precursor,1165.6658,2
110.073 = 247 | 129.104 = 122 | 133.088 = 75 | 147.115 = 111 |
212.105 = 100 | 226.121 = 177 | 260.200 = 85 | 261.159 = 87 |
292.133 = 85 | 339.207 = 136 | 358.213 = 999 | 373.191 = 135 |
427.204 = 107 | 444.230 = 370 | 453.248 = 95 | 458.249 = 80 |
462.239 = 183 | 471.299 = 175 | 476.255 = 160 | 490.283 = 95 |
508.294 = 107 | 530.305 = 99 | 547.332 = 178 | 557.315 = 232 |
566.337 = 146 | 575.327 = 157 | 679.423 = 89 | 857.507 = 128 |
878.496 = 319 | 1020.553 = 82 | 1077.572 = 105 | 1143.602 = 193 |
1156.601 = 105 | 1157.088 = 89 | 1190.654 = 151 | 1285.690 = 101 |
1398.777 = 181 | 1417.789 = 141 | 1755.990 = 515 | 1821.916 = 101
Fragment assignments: y3 at 358.21, y15 at 1755.99, y15^2+ at 878.50, b6-H2O at 557.32, a6 at 547.33, int PQ at 226.12, y4 at 471.30, b5 at 476.26, b6 at 575.33, y10 at 1190.65, int PQINI at 566.34, y12 at 1417.79, int PQI at 339.21, y1-H2O at 129.10, y1 at 147.12, y9 at 1077.57, int PN at 212.11, int PQIN at 453.25, int PQINII at 679.42, y2 at 261.16, int SFG at 292.13, b5-H2O at 458.25
Shortlist:
1. ALSFGVPQINIIQTDYVIPNK (confidence 65%)
2. AISFGVPQINIIQTDYVIPNK (confidence 25%)
These differ only by I and L, which have the same mass.
Precursor neutral mass: 2329.317 Da

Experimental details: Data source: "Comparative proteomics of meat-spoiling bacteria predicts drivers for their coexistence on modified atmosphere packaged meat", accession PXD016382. Experimental condition: material: bacterial cells; medium: meat simulation medium; time: exponential growth phase. The proteins had been digested by trypsin. Instrument used: Q Exactive HF-X. Fragmentation used: HCD.